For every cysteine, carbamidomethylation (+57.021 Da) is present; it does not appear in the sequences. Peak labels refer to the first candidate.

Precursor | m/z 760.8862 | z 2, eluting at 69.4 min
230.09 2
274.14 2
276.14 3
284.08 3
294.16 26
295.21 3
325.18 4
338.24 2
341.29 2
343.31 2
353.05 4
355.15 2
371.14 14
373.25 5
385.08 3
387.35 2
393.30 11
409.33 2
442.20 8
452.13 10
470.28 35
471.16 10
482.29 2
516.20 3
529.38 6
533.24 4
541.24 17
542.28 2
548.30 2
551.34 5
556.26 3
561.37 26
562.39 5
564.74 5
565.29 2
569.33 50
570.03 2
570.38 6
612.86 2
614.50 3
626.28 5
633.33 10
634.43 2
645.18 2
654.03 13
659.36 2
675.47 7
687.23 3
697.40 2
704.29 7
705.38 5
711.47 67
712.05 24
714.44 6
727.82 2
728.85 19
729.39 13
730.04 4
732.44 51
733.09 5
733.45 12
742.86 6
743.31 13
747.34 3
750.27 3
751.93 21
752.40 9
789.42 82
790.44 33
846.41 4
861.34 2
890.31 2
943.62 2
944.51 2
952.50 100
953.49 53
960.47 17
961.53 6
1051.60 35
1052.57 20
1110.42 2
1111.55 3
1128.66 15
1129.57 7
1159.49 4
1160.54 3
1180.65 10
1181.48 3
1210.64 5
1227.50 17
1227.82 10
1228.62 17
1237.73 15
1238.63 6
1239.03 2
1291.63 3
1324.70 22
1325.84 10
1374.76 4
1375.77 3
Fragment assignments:
294.16,y2
341.29,b4
393.30,y3
442.20,a5
452.13,b5-H2O
470.28,b5
471.16,b5 isotope
541.24,a6
551.34,b6-H2O
561.37,y5
562.39,y5 isotope
569.33,b6
654.03,y13-H2O++
675.47,y6
711.47,y14++
732.44,y7
751.93,p-H2O++
789.42,y8
790.44,y8 isotope
846.41,b9
952.50,y9
953.49,y9 isotope
960.47,b10
961.53,b10 isotope
1051.60,y10
1052.57,y10 isotope
1111.55,b12-NH3
1128.66,b12
1129.57,b12 isotope
1180.65,y11
1181.48,y11 isotope
1210.64,b13-NH3
1227.50,b13
1237.73,y12
1238.63,y12 isotope
1324.70,y13
1325.84,y13 isotope
1374.76,b14
1375.77,b14 isotope
ID: VPSGEVYGGNPAVFK (almost certain, 99%)
Mods: none; Molecular formula: C70H105N17O21; Share of listed intensity explained: 73%; From protein: Gamma carbonic anhydrase (AB1Y20_008146, A0AB34IU48); Protein positions: 188-202; Taxon: Prymnesium parvum; Residues the ladder does not order: P11-A12

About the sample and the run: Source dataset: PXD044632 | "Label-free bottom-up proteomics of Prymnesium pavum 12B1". The biological material was derived from Prymnesium parvum. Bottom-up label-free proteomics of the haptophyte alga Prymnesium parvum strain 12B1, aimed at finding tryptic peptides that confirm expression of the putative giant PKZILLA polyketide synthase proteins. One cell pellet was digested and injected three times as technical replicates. Conditions of this sample: strain: 12B1; material: lyophilized cell pellet; extract: tryptic peptides (urea/SDS lysate). Proteins were subjected to digestion with trypsin. Instrument: Orbitrap Fusion (fragmentation by CID). The fragment scans are low resolution (about ±0.5 m/z).